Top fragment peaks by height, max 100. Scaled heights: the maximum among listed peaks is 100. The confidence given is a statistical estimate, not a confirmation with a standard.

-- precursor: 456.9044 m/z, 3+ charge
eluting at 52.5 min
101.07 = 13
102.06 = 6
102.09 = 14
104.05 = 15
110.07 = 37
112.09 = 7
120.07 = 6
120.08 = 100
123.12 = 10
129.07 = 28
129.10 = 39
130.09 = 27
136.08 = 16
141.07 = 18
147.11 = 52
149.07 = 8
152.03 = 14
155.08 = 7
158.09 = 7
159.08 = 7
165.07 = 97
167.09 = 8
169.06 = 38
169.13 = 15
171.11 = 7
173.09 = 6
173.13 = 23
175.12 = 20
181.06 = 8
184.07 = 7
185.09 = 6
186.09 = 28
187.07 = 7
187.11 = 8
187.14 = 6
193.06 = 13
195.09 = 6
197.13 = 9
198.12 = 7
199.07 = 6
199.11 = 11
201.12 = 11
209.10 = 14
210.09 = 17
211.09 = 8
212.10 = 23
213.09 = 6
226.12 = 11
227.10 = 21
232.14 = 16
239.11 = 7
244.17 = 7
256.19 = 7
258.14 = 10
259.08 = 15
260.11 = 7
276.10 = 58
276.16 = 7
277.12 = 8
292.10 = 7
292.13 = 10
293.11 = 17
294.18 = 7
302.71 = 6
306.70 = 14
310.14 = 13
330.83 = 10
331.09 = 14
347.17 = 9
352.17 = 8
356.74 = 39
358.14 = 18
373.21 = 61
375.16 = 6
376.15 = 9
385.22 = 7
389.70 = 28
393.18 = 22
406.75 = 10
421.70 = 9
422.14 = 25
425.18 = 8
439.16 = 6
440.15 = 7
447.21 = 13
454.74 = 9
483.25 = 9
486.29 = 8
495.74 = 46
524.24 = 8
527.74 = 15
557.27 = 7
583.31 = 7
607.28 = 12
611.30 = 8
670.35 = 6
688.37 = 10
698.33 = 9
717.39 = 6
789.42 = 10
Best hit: GQSLGHTAMLPEK
How sure: 0.99
Chemical formula: C58H97N17O19S
Monoisotopic mass: 1367.6867 Da
Mass error: +3.4 ppm
Share of listed intensity explained: 26%
Bonds covered: 7 of 12
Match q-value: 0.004
Protein match: ATP-dependent zinc metalloprotease YME1 homolog (ymel-1, P54813)
Protein positions: 535-547
Observed mass: 1367.691 Da
Residues the ladder does not order: G1-Q2, S3-H6, A8-M9
Assigned peaks: imm Q 101.07; imm E 102.06; imm M 104.05; imm H 110.07; y1-H2O 129.10; y1-NH3 130.09; y1 147.11; a2 158.09; b2-NH3 169.06; b2 186.09; y3^2 187.11; y2-H2O 258.14; y2 276.16; y3 373.21; y8-H2O^2 454.74; y9-H2O^2 483.25; y4 486.29; y11-H2O^2 583.31; y6 688.37; y7 789.42

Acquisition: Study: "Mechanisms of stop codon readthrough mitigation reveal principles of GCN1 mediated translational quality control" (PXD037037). Organisms in this study: Caenorhabditis elegans and Homo sapiens. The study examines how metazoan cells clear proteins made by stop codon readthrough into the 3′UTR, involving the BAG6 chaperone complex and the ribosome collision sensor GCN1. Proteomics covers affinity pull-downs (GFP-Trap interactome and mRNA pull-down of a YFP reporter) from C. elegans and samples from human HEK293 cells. Proteolytic enzyme: trypsin. Fragmentation was carried out by HCD, with Q Exactive HF as the instrument.